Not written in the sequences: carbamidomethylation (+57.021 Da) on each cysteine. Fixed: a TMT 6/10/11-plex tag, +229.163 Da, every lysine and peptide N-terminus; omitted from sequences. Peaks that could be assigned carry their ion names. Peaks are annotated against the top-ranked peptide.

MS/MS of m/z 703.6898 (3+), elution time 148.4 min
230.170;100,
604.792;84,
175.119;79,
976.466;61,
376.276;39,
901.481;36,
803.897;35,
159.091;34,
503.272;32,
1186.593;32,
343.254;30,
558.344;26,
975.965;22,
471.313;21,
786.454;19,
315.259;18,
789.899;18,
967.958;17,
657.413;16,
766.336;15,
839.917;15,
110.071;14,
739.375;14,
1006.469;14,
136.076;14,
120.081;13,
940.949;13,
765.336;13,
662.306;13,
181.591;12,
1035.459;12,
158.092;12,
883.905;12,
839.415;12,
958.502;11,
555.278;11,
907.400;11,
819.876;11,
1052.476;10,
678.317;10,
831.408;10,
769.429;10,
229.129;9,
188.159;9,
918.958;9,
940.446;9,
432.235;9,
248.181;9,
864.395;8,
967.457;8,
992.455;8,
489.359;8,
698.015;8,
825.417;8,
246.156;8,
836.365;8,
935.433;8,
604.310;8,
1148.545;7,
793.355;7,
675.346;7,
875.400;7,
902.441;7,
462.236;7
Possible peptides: no reliable match
Neutral mass: 2108.048 Da

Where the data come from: Sample from Sus scrofa domesticus. Lung proteins extracted by boiling in SDS/NP-40 lysis buffer, BCA and in-gel quantitation, TMT 11-plex labelling, peptide fractionation, Orbitrap LC-MS with MS2, SPS-MS3 or RTS-MS3 acquisition. The sample: material: lung tissue; tmt mix: control and hydrogen sulfide inhalation lung samples; fraction: fraction 4. Protein cleavage by trypsin. The instrument was Orbitrap Fusion Lumos, and the fragmentation method was HCD.